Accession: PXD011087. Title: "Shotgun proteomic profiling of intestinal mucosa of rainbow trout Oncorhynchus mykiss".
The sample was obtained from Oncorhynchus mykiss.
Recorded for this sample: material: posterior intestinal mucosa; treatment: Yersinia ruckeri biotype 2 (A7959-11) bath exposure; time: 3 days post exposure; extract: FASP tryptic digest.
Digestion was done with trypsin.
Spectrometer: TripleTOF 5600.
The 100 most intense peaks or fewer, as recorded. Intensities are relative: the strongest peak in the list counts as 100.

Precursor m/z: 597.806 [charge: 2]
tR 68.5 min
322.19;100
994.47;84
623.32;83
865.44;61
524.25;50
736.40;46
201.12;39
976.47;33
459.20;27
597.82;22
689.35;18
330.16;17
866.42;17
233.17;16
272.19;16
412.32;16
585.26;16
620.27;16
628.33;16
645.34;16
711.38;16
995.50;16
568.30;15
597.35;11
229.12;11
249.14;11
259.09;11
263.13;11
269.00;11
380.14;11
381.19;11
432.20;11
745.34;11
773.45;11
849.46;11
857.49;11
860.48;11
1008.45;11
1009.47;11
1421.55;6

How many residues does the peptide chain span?
10 residues.

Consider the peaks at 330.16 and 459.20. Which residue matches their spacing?
The peaks are 129.04 apart, matching glutamate (E) with residue mass 129.04.

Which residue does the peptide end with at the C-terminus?
Arginine (R)

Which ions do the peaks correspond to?
322.19  y_2 +FR
524.25  y_4 +SD
623.32  y_5 +V
736.40  y_6 +I
865.44  y_7 +E
994.47  y_8 +E
201.12  b_2 +SL
330.16  b_3 +E
459.20  b_4 +E
976.47  y_8-H2O
259.09  internal-EE

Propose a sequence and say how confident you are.
SLEEIVSDFR
Estimated confidence: 99%

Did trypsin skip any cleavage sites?
The peptide contains none.

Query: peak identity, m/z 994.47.
What appears at m/z 994.47 is y_8, namely the last 8 residues (EEIVSDFR), charge 1+.